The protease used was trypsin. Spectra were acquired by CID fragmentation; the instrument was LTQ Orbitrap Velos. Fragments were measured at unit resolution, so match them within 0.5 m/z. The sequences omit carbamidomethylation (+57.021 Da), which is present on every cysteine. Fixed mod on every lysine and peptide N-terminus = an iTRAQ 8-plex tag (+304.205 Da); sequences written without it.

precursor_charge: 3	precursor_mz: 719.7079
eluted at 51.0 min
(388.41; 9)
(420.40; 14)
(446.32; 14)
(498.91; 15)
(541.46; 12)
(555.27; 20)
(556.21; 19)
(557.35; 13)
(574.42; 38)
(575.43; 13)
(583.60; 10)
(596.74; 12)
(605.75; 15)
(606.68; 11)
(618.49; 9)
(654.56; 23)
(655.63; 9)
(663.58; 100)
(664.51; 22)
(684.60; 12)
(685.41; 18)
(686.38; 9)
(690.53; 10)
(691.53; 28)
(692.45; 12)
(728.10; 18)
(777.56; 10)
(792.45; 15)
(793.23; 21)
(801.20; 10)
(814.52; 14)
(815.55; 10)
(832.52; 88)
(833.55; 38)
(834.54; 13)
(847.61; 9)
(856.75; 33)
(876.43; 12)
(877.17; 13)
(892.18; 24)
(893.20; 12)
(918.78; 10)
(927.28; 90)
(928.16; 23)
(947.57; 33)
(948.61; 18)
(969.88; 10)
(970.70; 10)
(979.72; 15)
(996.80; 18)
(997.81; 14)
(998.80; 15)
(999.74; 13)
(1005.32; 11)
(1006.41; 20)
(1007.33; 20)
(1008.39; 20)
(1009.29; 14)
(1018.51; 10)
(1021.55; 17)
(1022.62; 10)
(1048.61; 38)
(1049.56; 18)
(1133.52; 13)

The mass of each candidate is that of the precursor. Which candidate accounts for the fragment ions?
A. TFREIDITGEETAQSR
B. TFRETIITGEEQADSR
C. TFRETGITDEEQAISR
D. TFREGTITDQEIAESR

TFRETGITDEEQAISR, labeled C. Ion types: b and y; matched: 4 for A, 5 for B, 15 for C and 11 for D.

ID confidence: 99%
Interpreted peaks:
- y4, 446.32
- b6^2, 498.91
- y5, 574.42
- y5 M+1, 575.43
- b9^2, 663.58
- b3-18, 691.53
- b3-18 M+1, 692.45
- b10^2, 728.10
- b11^2, 792.45
- y7-18, 814.52
- y7, 832.52
- y7 M+1, 833.55
- b12^2, 856.75
- b13^2, 892.18
- y8, 947.57
- y9, 1048.61
- y9 M+1, 1049.56